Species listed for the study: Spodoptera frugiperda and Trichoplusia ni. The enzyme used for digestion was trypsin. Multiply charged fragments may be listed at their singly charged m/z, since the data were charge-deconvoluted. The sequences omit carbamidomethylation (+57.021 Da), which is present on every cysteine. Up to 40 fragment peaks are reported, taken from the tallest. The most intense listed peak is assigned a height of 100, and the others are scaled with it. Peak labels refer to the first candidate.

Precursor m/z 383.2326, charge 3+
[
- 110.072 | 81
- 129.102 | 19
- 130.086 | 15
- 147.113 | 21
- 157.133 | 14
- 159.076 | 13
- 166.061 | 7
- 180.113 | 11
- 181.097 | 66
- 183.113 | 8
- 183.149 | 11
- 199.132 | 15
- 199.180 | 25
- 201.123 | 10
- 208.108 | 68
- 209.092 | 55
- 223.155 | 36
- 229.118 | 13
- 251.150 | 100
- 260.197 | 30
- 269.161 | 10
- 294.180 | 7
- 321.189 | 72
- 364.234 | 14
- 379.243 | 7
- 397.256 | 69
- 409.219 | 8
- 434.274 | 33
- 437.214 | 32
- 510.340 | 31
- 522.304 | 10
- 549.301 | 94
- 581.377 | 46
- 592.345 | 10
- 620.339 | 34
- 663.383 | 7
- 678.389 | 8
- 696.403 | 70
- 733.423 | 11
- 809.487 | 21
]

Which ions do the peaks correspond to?
* 110.072 = Imm-H
* 129.102 = y1-H2O
* 130.086 = y1-NH3
* 147.113 = y1
* 199.132 = y3^2+
* 201.123 = internal LD-CO
* 208.108 = b2-H2O
* 209.092 = b2-NH3
* 223.155 = internal IH-CO
* 229.118 = internal LD
* 251.150 = internal IH
* 260.197 = y2
* 321.189 = b3-H2O
* 364.234 = internal IHL
* 379.243 = y3-H2O
* 397.256 = y3
* 434.274 = b4-H2O
* 437.214 = internal DAIH
* 510.340 = y4
* 549.301 = b5-H2O
* 581.377 = y5
* 620.339 = b6-H2O
* 678.389 = y6-H2O
* 696.403 = y6
* 733.423 = b7-H2O
* 809.487 = y7

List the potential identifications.
- QPILDAIHLK - very high, 99%

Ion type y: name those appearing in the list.
y1, y2, y3, y4, y5, y6 and y7.